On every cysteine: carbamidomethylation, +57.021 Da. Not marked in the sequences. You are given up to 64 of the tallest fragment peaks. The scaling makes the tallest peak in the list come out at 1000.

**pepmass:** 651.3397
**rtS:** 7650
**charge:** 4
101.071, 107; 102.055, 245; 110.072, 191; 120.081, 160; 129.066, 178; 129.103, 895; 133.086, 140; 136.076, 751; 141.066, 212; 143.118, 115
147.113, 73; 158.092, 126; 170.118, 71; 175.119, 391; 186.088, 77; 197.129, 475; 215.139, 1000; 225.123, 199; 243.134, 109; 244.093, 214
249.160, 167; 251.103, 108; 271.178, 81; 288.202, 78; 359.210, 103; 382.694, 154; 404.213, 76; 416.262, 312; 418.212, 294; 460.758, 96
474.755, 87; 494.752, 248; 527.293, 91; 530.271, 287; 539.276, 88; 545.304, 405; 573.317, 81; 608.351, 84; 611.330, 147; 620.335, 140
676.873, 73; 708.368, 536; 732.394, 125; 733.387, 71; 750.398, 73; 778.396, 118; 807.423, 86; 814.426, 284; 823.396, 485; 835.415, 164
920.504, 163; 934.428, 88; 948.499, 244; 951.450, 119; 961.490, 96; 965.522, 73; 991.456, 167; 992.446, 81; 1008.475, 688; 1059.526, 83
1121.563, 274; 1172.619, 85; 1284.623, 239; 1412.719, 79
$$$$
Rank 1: ELGLGRHENAIKYLGQDYEQLR
Confidence in the match: 0.99
Mods: none | Molecular formula: C114H180N34O36 | Theoretical neutral mass: 2601.3299 Da | Precursor mass error: -0.1 ppm | Explained intensity: 60% | Bonds covered: 13 of 21 | Protein: Calpain-1 catalytic subunit (CAPN1, P07384) | Stretches of unproven order: E1-L2, G3-A10
Assigned peaks:
  215.139 a2
  136.076 imm(Y)
  1008.475 y8
  708.368 y5
  823.396 y6
  545.304 y4
  175.119 y1
  416.262 y3
  530.271 b10-H2O++
  1121.563 y9
  494.752 b9-H2O++
  102.055 a1
  1284.623 y10
  244.093 internal EN
  225.123 b2-H2O
  110.072 imm(H)
  991.456 y8-NH3
  158.092 y1-NH3
  732.394 b13-H2O++
  951.450 y7
  243.134 b2
  101.071 imm(Q)
  527.293 y4-H2O
  934.428 y7-NH3
  539.276 b10++
  1172.619 b11-H2O
  608.351 b6-H2O
  1059.526 b10-H2O
  271.178 y2-NH3
  1412.719 y11
  288.202 y2
  186.088 internal NA

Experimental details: Sample origin: Homo sapiens. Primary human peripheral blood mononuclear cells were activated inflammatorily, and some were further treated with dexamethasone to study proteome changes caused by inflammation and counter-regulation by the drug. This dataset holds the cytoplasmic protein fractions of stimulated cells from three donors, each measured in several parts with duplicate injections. Cytoplasmic protein fraction of PBMCs, tryptic digestion, shotgun LC-MS/MS on a Q Exactive. For digestion, trypsin was used. Dissociation method: HCD.